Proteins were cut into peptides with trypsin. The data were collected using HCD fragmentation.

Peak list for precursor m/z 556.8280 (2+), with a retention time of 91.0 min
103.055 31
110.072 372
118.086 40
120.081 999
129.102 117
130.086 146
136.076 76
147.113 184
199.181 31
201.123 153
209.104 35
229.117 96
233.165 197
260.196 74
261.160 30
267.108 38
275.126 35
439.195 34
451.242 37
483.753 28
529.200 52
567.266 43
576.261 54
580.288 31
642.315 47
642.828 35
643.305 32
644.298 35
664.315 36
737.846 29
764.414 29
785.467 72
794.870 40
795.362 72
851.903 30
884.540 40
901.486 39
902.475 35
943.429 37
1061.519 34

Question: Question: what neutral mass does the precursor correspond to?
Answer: Applying (m/z − 1.00728) × 2 yields 1111.641 Da.

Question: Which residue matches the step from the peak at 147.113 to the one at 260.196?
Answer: The match is leucine or isoleucine (L/I): gap 113.083, residue mass 113.084.

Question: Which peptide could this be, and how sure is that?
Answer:
  DLVFQHILK - probable

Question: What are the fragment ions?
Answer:
- 147.113: y1
- 260.196: y2
- 785.467: y6
- 884.540: y7
- 229.117: b2
- 129.102: y1-H2O
- 130.086: y1-NH3
- 201.123: a2
- 110.072: H immonium
- 120.081: F immonium